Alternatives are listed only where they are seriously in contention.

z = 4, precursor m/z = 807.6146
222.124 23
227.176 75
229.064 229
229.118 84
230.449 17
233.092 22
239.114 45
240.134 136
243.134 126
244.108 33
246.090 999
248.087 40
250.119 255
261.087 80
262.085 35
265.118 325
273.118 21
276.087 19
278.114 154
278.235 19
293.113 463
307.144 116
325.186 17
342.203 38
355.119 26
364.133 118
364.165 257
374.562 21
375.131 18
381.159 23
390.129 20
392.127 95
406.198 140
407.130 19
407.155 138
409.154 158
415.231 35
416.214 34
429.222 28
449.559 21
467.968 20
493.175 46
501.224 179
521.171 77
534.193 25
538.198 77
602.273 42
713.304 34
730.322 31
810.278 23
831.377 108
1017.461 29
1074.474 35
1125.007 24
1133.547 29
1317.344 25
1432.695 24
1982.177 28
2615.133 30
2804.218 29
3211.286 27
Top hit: MNYELLDSNARPTATC(cam)TTNGWTQTHGC(cam)K
P(correct): 0.90
Modified residues: carbamidomethylation on C16 and carbamidomethylation on C27
Precursor error: +1.9 ppm
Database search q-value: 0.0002
Annotated peaks:
int(LL): 227.176
b2-NH3+: 229.064
int(LD): 229.118
int(TH): 239.114
int(EL): 243.134
int(GW): 244.108
b2+: 246.090
int(NY-CO): 250.119
int(TC(cam)): 262.085
int(YE-CO): 265.118
int(SNA): 273.118
int(NY): 278.114
int(YE): 293.113
y2+: 307.144
int(LLD): 342.203
int(HGC(cam)): 355.119
y3+: 364.165
a3+: 381.159
b3-NH3+: 392.127
int(YEL): 406.198
int(NYE): 407.155
b3+: 409.154
int(SNAR): 429.222
y4+: 501.224
b4-NH3+: 521.171
b4+: 538.198
y5+: 602.273
y6-NH3+: 713.304
y7+: 831.377
y8+: 1017.461
y9+: 1074.474

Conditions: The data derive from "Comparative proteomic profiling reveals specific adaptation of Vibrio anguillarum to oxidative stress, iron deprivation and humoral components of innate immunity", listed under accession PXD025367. The sample was digested using trypsin. Mass spectrometer: Q Exactive. Fragmentation method: HCD.